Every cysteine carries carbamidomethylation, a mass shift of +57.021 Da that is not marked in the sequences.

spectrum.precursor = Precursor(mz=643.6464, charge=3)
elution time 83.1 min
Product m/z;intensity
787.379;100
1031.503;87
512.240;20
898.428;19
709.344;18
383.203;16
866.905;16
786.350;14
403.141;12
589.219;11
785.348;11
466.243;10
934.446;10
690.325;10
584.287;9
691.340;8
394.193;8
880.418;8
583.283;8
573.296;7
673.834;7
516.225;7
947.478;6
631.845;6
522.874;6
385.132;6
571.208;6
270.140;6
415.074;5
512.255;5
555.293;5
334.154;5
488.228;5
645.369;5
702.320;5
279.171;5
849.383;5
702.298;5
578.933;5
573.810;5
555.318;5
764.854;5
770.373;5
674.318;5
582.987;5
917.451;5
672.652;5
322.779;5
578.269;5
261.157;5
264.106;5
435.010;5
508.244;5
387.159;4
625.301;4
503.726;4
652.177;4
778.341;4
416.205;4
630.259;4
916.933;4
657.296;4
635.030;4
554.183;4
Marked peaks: 383.203 [b(3)]; 394.193 [y(6)(2+)]; 466.243 [y(3)]; 512.255 [b(4)]; 555.293 [a(5)]; 578.269 [y(14)(3+)]; 583.283 [b(5)]; 673.834 [y(11)(2+)]; 690.325 [y(5)]; 709.344 [y(12)(2+)]; 764.854 [y(13)-18(2+)]; 770.373 [y(6)-17]; 785.348 [b(7)]; 787.379 [y(6)]; 866.905 [y(14)(2+)]; 880.418 [b(8)-18]; 898.428 [b(8)]; 934.446 [y(7)]; 1031.503 [y(8)]
Proposed peptide: PVWEASDLPFPSHYQR (almost certain)
Calculated mass: 1927.9217 Da
Intensity explained: 56%
Bond coverage: 10 of 15
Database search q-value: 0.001
Source protein: Zona pellucida sperm-binding protein 4 (ZP4, Q9BH11)
Residues: 401-416
Measured neutral mass: 1927.917 Da
Peptide ends: one end was not made by the enzyme

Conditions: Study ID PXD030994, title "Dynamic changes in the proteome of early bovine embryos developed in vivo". The biological source of the sample is Bos taurus. Proteolysis was carried out with trypsin. Mass spectrometer used: timsTOF Pro.